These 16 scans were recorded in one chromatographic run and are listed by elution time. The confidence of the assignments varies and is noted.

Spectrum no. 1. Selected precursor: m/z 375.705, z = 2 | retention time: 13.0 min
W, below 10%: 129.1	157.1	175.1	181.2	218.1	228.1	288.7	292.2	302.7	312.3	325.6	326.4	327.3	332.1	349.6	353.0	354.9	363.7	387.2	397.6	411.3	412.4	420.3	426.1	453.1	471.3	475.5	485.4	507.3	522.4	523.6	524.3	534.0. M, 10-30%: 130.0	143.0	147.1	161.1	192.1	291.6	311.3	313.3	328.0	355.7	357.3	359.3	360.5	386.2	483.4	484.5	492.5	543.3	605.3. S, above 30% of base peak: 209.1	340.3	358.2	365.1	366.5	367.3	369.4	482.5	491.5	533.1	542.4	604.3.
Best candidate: AHRPAAQ (confidence 0.99)
Peak assignments: 542.4 -> y5, 604.3 -> b6, 340.3 -> y6^2, 365.1 -> b3, 209.1 -> b2, 366.5 -> p-H2O^2, 386.2 -> y4, 147.1 -> y1, 543.3 -> y5 iso1, 605.3 -> b6 iso1, 130.0 -> y1-NH3, 218.1 -> y2, 181.2 -> a2, 387.2 -> y4 iso1

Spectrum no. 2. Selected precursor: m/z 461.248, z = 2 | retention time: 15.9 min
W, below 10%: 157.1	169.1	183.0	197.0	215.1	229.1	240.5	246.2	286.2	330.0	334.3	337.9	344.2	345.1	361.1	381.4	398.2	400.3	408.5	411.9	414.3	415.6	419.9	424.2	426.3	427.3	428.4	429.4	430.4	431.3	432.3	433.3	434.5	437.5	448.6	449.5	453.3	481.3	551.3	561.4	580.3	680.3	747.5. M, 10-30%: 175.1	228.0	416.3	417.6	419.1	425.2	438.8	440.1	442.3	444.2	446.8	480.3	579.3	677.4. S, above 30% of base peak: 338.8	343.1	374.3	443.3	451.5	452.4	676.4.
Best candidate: SSAPVHPAR (confidence 0.99)
Peak assignments: 338.8 -> y6^2 or b7^2, 452.4 -> p-H2O^2, 374.3 -> y7^2 or b8^2, 676.4 -> y6, 343.1 -> b4 or y3, 480.3 -> y4, 579.3 -> b6 or y5, 442.3 -> b5, 175.1 -> b2 or y1, 677.4 -> y6 iso1, 228.0 -> b3-H2O, 240.5 -> y4^2, 481.3 -> y4 iso1, 424.2 -> b5-H2O, 551.3 -> a6

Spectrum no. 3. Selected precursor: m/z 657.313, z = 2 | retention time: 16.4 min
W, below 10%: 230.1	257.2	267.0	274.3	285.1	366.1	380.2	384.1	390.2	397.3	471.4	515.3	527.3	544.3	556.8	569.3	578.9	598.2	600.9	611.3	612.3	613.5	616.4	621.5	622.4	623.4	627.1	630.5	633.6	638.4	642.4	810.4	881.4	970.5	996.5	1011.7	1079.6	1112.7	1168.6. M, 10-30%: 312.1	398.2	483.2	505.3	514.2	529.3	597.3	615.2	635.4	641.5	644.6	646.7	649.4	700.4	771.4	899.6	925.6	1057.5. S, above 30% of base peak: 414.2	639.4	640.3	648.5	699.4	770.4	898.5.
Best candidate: [+57.0215]-GSTLQAGQSDHR (confidence 0.30)
Peak assignments: 648.5 -> p-H2O^2, 770.4 -> y7, 898.5 -> y8, 699.4 -> y6, 615.2 -> b6, 700.4 -> y6 iso1, 312.1 -> y2, 899.6 -> y8 iso1, 771.4 -> y7 iso1, 398.2 -> b4-H2O, 514.2 -> y4, 597.3 -> b6-H2O, 881.4 -> y8-NH3, 285.1 -> b3-H2O, 556.8 -> y10^2, 1112.7 -> y10, 544.3 -> b5, 527.3 -> b5-NH3

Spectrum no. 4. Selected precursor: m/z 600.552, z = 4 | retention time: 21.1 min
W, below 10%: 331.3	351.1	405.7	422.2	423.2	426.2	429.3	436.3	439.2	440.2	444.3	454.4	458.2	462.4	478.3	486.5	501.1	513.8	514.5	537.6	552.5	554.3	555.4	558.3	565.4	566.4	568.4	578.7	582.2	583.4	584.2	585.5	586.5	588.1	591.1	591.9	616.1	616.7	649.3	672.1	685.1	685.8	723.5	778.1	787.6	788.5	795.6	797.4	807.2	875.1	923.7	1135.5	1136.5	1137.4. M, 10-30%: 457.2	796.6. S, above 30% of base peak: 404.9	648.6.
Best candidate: LGSAQPPPPPDAGH[+57.0215]PDPGPPERR (confidence 0.30)
Peak assignments: 648.6 -> y18^3, 404.9 -> y7^2, 796.6 -> b16^2, 457.2 -> b5, 616.1 -> y17^3, 440.2 -> b5-NH3, 439.2 -> b5-H2O, 875.1 -> y16^2, 554.3 -> b6, 458.2 -> b5 iso1, 462.4 -> y8^2

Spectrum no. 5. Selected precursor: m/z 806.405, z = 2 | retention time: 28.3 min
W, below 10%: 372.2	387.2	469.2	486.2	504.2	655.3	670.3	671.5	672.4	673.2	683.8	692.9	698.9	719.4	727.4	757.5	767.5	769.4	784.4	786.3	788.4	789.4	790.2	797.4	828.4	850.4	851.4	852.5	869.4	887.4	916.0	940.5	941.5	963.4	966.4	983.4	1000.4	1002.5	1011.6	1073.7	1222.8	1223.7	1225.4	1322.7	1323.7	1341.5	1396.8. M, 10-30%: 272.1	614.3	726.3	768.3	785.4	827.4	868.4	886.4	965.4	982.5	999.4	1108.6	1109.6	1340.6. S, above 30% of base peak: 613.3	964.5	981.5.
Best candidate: [+57.0215]-SASSNPALTLPEDPR (confidence 0.65)
Peak assignments: 613.3 -> y5, 981.5 -> b10-H2O, 827.4 -> y7, 726.3 -> y6, 614.3 -> y5 iso1, 1108.6 -> y10, 999.4 -> b10, 868.4 -> b9-H2O, 272.1 -> y2, 768.3 -> b8-NH3, 1109.6 -> y10 iso1, 785.4 -> b8, 886.4 -> b9, 1340.6 -> b13, 727.4 -> y6 iso1, 828.4 -> y7 iso1, 1000.4 -> b10 iso1, 1341.5 -> b13 iso1, 940.5 -> y8, 769.4 -> b8-NH3 iso1, 486.2 -> b5-H2O, 504.2 -> b5, 672.4 -> b7, 1396.8 -> y13, 786.3 -> b8 iso1, 887.4 -> b9 iso1, 698.9 -> y13^2, 941.5 -> y8 iso1, 797.4 -> p-H2O^2, 767.5 -> b8-H2O, 1222.8 -> y11, 387.2 -> y3, 1223.7 -> y11 iso1, 372.2 -> b4-H2O, 673.2 -> b7 iso1

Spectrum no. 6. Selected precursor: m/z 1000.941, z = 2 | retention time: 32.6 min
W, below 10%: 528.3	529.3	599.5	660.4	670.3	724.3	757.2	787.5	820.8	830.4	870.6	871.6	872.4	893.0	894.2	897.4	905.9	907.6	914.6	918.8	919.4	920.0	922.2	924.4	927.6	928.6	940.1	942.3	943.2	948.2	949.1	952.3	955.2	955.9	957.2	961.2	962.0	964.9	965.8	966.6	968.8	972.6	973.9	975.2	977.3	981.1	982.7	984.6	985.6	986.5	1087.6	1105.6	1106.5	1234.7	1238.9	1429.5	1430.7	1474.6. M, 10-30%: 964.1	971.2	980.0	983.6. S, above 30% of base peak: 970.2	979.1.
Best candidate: TLEEIQESFNSAAPGNIK and an iron(III) ion in place of three protons (+52.911 Da), position not fixed by the fragments (confidence 0.40)
Peak assignments: 983.6 -> b8, 528.3 -> y5, 984.6 -> b8 iso1, 599.5 -> y6, 871.6 -> y9, 1105.6 -> y11, 1087.6 -> y11-H2O, 529.3 -> y5 iso1, 1106.5 -> y11 iso1, 872.4 -> y9 iso1

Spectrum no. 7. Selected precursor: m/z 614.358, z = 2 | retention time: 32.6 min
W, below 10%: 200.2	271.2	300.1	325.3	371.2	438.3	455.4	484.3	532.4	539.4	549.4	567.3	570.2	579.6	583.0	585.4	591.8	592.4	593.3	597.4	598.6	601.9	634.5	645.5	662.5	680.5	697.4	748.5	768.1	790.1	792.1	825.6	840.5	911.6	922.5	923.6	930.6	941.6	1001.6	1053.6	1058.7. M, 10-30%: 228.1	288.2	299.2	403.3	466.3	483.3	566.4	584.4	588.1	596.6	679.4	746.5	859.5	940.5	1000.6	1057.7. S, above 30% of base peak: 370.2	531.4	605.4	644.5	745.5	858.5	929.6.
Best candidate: [+57.0215]-LGAALTIQDLR (confidence 0.85)
Peak assignments: 745.5 -> y6, 858.5 -> y7, 605.4 -> p-H2O^2, 370.2 -> b4, 531.4 -> y4, 644.5 -> y5, 929.6 -> y8, 679.4 -> b7-H2O, 1000.6 -> y9, 299.2 -> b3, 483.3 -> b5, 288.2 -> y2, 746.5 -> y6 iso1, 566.4 -> b6-H2O, 228.1 -> b2, 584.4 -> b6, 940.5 -> b9, 403.3 -> y3, 1057.7 -> y10, 859.5 -> y7 iso1, 930.6 -> y8 iso1, 825.6 -> b8, 1053.6 -> b10, 567.3 -> b6-H2O iso1, 645.5 -> y5 iso1, 1001.6 -> y9 iso1, 455.4 -> a5, 697.4 -> b7, 941.6 -> b9 iso1, 922.5 -> b9-H2O, 1058.7 -> y10 iso1, 532.4 -> y4 iso1, 371.2 -> b4 iso1, 911.6 -> y8-H2O, 585.4 -> b6 iso1, 840.5 -> y7-H2O, 484.3 -> b5 iso1, 200.2 -> a2

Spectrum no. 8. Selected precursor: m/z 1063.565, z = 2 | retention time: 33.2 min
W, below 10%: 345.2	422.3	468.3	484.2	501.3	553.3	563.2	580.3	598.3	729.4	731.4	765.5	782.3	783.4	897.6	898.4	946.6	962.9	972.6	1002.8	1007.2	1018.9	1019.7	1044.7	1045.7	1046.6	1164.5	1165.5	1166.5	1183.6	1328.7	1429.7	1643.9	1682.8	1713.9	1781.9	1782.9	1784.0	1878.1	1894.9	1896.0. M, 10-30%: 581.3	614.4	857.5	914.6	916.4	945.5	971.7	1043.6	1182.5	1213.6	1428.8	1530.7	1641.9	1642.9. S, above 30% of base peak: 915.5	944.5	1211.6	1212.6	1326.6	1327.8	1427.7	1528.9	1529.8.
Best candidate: LANN[+0.9840]AITTDPAVSQDLGVIGR (confidence 0.45) or LAN[+0.9840]NAITTDPAVSQDLGVIGR (confidence 0.40)
Same sequence; the site is what is uncertain.
Peak assignments, assuming the first: 1211.6 -> y12, 1212.6 -> y12 iso1, 944.5 -> y9, 1528.9 -> y15, 1529.8 -> y15 iso1, 1427.7 -> y14, 915.5 -> b9, 1326.6 -> y13, 945.5 -> y9 iso1, 1182.5 -> b12, 1641.9 -> y16, 971.7 -> y19^2, 1428.8 -> y14 iso1, 1642.9 -> y16 iso1, 581.3 -> b6-NH3, 1043.6 -> y10, 914.6 -> y18^2, 916.4 -> b9 iso1, 614.4 -> y6, 857.5 -> y8, 1896.0 -> b19 iso1, 1894.9 -> b19, 1183.6 -> b12 iso1, 729.4 -> y7, 501.3 -> y5, 897.6 -> b9-H2O, 1164.5 -> b12-H2O, 598.3 -> b6, 783.4 -> b8-NH3, 1044.7 -> y10 iso1, 1007.2 -> y20^2, 782.3 -> b8-H2O, 468.3 -> b5-NH3, 580.3 -> b6-H2O, 1781.9 -> b18, 484.2 -> y5-NH3, 1682.8 -> b17, 345.2 -> y3

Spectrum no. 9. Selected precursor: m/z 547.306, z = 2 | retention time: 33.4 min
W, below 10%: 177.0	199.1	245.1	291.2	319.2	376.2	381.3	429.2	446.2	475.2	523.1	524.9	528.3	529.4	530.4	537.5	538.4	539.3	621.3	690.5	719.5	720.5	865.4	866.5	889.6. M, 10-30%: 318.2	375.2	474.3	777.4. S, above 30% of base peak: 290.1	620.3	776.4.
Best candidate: [+57.0215]-FIGVPAAFSK (confidence 0.85)
Peak assignments: 776.4 -> y8, 290.1 -> a2, 620.3 -> y6, 777.4 -> y8 iso1, 318.2 -> b2, 474.3 -> b4, 375.2 -> b3, 177.0 -> a1, 621.3 -> y6 iso1, 719.5 -> y7, 446.2 -> a4, 720.5 -> y7 iso1, 538.4 -> p-H2O^2, 381.3 -> y3, 475.2 -> b4 iso1, 376.2 -> b3 iso1

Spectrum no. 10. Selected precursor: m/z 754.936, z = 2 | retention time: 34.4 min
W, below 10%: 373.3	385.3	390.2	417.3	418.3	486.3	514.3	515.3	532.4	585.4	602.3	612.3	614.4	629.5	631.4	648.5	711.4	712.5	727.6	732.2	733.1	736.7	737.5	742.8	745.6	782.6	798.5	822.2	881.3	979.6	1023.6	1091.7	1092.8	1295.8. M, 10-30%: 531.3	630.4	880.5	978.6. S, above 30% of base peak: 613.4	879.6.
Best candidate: [+57.0215]-GVGFLVPAPGATPIR (confidence 0.65)
Peak assignments: 879.6 -> y9, 613.4 -> b6-NH3, 630.4 -> b6, 880.5 -> y9 iso1, 978.6 -> y10, 531.3 -> b5, 514.3 -> b5-NH3, 711.4 -> y7, 614.4 -> y6, 979.6 -> y10 iso1, 631.4 -> b6 iso1, 1091.7 -> y11, 486.3 -> y4, 418.3 -> b4, 602.3 -> a6, 798.5 -> b8, 612.3 -> b6-H2O, 1295.8 -> y13, 1092.8 -> y11 iso1, 712.5 -> y7 iso1, 1023.6 -> b11, 385.3 -> y3, 532.4 -> b5 iso1, 515.3 -> b5-NH3 iso1

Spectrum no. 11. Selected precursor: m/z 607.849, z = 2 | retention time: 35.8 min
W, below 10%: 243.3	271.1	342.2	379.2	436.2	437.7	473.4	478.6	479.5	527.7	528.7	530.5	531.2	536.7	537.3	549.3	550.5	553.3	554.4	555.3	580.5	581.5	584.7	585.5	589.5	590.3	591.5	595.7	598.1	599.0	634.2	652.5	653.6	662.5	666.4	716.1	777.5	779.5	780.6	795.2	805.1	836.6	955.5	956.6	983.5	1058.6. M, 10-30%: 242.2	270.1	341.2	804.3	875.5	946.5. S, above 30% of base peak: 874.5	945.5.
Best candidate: [+57.0215]-VLAPDLIGFGR (confidence 0.85)
Peak assignments: 874.5 -> y8, 945.5 -> y9, 242.2 -> a2, 270.1 -> b2, 341.2 -> b3, 946.5 -> y9 iso1, 875.5 -> y8 iso1, 436.2 -> y4, 473.4 -> y9^2, 779.5 -> b7, 553.3 -> b5, 437.7 -> y8^2, 549.3 -> y5, 666.4 -> b6, 1058.6 -> y10, 780.6 -> b7 iso1, 379.2 -> y3, 550.5 -> y5 iso1, 983.5 -> b9

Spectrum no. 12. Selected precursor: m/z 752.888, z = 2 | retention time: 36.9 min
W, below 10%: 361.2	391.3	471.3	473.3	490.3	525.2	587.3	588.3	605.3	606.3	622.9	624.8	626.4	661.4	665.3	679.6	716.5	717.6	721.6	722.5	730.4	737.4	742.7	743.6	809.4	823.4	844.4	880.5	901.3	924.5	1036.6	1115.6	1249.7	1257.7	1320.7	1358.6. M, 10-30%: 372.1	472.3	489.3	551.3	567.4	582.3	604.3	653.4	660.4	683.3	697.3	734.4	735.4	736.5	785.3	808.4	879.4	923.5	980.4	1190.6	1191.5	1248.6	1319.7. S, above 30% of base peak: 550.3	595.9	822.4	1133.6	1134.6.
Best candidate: [+57.0215]-GAADPLTAFDQLTK (confidence 0.70)
Peak assignments: 1133.6 -> y10, 822.4 -> y7, 1134.6 -> y10 iso1, 923.5 -> y8, 372.1 -> b4, 1248.6 -> y11, 683.3 -> b7, 734.4 -> y6-NH3, 1319.7 -> y12, 604.3 -> y5, 567.4 -> y10^2, 489.3 -> y4, 582.3 -> b6, 472.3 -> y4-NH3, 660.4 -> y12^2, 823.4 -> y7 iso1, 665.3 -> b7-H2O, 1249.7 -> y11 iso1, 901.3 -> b9, 1320.7 -> y12 iso1, 924.5 -> y8 iso1, 1358.6 -> b13, 587.3 -> y5-NH3, 1036.6 -> y9, 624.8 -> y11^2, 605.3 -> y5 iso1, 1257.7 -> b12, 361.2 -> y3, 471.3 -> y4-H2O, 1115.6 -> y10-H2O

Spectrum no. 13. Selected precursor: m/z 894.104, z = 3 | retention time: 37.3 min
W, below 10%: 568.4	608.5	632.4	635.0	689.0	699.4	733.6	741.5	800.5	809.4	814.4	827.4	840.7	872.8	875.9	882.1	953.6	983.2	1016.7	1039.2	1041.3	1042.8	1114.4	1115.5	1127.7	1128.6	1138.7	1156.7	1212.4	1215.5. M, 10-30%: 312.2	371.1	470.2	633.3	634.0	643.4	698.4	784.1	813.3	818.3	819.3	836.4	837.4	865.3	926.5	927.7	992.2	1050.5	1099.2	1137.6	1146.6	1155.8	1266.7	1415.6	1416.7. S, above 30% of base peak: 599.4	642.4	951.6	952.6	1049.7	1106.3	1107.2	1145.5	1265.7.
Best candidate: C[+57.0215]PLVIDEC[+71.0371]LTAEPELLDVATDHR (confidence 0.70)
Peak assignments: 1106.3 -> y19^2, 1265.7 -> y11, 1049.7 -> y18^2, 599.4 -> y5, 1266.7 -> y11 iso1, 1155.8 -> y20^2, 698.4 -> y6 or b6, 813.3 -> y7, 633.3 -> y11^2, 1415.6 -> b12, 784.1 -> y14^2, 371.1 -> b3, 927.7 -> y16^2, 992.2 -> y17^2 or b17^2, 1416.7 -> b12 iso1, 926.5 -> y8, 470.2 -> b4, 312.2 -> y2, 1212.4 -> y21^2, 840.7 -> y15^2, 814.4 -> y7 iso1, 1127.7 -> b20^2, 689.0 -> y12-H2O^2, 827.4 -> b7, 1114.4 -> b9, 1215.5 -> b10, 809.4 -> b7-H2O, 608.5 -> b10^2, 733.6 -> y13^2

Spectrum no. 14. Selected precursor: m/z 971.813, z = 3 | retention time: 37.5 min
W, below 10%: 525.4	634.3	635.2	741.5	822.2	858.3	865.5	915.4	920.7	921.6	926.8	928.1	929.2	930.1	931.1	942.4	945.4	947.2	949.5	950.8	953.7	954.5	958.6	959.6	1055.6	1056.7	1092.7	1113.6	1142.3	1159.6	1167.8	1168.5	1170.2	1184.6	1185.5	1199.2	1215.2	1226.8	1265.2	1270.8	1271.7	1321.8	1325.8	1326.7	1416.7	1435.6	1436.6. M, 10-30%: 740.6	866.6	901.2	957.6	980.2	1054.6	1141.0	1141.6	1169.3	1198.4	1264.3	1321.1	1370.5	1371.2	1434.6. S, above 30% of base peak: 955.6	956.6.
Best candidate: [+57.0215]-GSSTEDPGPDLASYPLSQVPDDAAVLVR (confidence 0.25) or GSSTE[+57.0215]DPGPDLASYPLSQVPDDAAVLVR (confidence 0.05) or GSSTED[+57.0215]PGPDLASYPLSQVPDDAAVLVR (confidence 0.05)
Same sequence; the site is what is uncertain.
Peak assignments, assuming the first: 955.6 -> y9, 956.6 -> y9 iso1, 1141.0 -> y22^2, 1264.3 -> b25^2, 740.6 -> y14^2, 1370.5 -> b27^2, 980.2 -> b19^2, 1054.6 -> y10, 1321.1 -> b26^2, 1434.6 -> b14, 901.2 -> y17^2, 1198.4 -> y23^2, 866.6 -> b17^2, 634.3 -> b6, 1055.6 -> y10 iso1, 1435.6 -> b14 iso1, 822.2 -> y15^2, 1113.6 -> b11, 1184.6 -> b12, 635.2 -> b6 iso1, 865.5 -> y16^2, 1271.7 -> b13, 1416.7 -> b14-H2O, 1185.5 -> b12 iso1

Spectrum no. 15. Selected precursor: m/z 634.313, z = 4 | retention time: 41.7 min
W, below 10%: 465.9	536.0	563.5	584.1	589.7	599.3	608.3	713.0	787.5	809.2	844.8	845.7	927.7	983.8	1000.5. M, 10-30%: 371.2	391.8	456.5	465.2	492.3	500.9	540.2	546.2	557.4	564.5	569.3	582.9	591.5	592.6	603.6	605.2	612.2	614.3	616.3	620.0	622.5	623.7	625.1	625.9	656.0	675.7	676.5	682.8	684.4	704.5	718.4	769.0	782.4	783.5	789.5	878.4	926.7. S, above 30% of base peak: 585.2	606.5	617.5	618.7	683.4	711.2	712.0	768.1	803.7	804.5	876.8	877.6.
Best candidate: unknown

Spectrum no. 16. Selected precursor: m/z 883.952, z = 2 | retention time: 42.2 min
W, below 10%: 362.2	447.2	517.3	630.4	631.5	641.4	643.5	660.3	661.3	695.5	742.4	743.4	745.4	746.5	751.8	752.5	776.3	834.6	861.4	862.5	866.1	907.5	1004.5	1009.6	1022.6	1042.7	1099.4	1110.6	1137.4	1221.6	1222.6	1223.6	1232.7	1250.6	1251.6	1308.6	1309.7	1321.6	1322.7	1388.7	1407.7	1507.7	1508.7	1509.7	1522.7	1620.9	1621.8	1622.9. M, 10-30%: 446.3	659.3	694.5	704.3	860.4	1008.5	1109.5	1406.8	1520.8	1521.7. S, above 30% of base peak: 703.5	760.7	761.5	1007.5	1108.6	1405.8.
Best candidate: VFDPSLTFDDLAWIK (confidence 0.99)
Peak assignments: 703.5 -> y12^2, 1108.6 -> y9, 760.7 -> y13^2, 1405.8 -> y12, 1007.5 -> y8, 1109.5 -> y9 iso1, 1406.8 -> y12 iso1, 659.3 -> b6, 1520.8 -> y13, 1008.5 -> y8 iso1, 860.4 -> y7, 694.5 -> y12-H2O^2, 446.3 -> y3, 1521.7 -> y13 iso1, 362.2 -> b3, 751.8 -> y13-H2O^2, 1221.6 -> y10, 1321.6 -> b12, 517.3 -> y4, 1507.7 -> b13, 1308.6 -> y11, 660.3 -> b6 iso1, 861.4 -> y7 iso1, 745.4 -> y6, 641.4 -> b6-H2O, 630.4 -> y5, 1620.9 -> b14, 1309.7 -> y11 iso1, 742.4 -> b7-H2O, 1322.7 -> b12 iso1, 1137.4 -> b10, 834.6 -> y14^2, 1508.7 -> b13 iso1, 746.5 -> y6 iso1, 1022.6 -> b9, 1621.8 -> b14 iso1, 907.5 -> b8, 1004.5 -> b9-H2O, 1250.6 -> b11, 1388.7 -> y12-NH3, 447.2 -> y3 iso1

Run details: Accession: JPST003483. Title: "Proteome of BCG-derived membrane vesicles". The specimen is from Mycobacterium tuberculosis variant bovis BCG. Conditions of this sample: strain: BCG; material: membrane vesicles; extract: SDS-PAGE in-gel tryptic digest. Cleaved with trypsin. Instrument for these spectra: LTQ Orbitrap Velos Pro. MS2 resolution: low (0.5 m/z tolerance).